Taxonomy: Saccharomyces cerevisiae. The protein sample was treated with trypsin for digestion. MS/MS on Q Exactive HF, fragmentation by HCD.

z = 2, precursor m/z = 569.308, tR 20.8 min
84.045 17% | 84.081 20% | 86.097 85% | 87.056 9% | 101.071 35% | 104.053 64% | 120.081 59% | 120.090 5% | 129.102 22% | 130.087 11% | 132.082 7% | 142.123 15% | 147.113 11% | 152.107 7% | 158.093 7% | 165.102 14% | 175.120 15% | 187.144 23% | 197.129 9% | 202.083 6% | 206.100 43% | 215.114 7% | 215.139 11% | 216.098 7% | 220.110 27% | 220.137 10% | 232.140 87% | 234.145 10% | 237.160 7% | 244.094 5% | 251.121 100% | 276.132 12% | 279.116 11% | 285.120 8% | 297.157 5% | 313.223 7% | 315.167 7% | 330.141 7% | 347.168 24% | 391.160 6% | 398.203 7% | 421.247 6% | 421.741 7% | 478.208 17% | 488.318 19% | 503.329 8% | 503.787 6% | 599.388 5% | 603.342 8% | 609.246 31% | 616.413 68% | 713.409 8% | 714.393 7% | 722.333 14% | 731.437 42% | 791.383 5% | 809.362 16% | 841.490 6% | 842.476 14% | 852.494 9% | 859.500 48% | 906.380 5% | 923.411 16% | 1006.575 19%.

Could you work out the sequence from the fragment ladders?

Precursor record: m/z 569.308 | charge 2+ | neutral mass 1136.601 Da.

y series, C-terminal residue first, counted from water plus a proton (19.018):
y1 147.113: +128.095 = K
y2 234.145: +87.032 = S
y4 503.329: +269.184 = a gap (could be L/I + R, in either order)
y5 616.413: +113.084 = L/I
y6 731.437: +115.024 = D
y7 859.500: +128.063 = Q
y8 1006.575: +147.075 = F
How far from the last y ion to MH+? 131.03 = M

From the N-terminus, the b series, with one proton (1.007) as its origin:
b2 279.116: +278.109 = a gap (could be D + Y, or F + M, in either order)
b(n) 791.383: +512.267 = a gap, left open
Subtracting water and the last b ion from MH+: 328.22 = a gap, left open

b 791.383 plus y 503.329 differs from the neutral mass plus two protons by 156.10 = R
b 791.383 plus y 234.145 differs from the neutral mass plus two protons by 113.09 = L/I

MFQDIRLSK, calculated mass 1136.601 Da, is the peptide that was matched. The mass differences alone cannot distinguish L from I.

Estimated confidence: confident
Ion assignments: 147.11 -> y1 | 234.15 -> y2 | 503.33 -> y4 | 616.41 -> y5 | 731.44 -> y6 | 859.50 -> y7 | 1006.58 -> y8 | 503.79 -> y8^2 | 279.12 -> b2 | 791.38 -> b6 | 129.10 -> y1-H2O | 130.09 -> y1-NH3 | 599.39 -> y5-NH3 | 841.49 -> y7-H2O | 842.48 -> y7-NH3 | 421.25 -> y7-H2O^2 | 421.74 -> y7-NH3^2 | 251.12 -> a2 | 216.10 -> int(QD-CO) | 244.09 -> int(QD) | 276.13 -> int(FQ) | 391.16 -> int(FQD) | 84.05 -> immonium Q-NH3 | 84.08 -> immonium K-NH3 | 86.10 -> immonium L/I | 101.07 -> immonium Q | 104.05 -> immonium M | 120.08 -> immonium F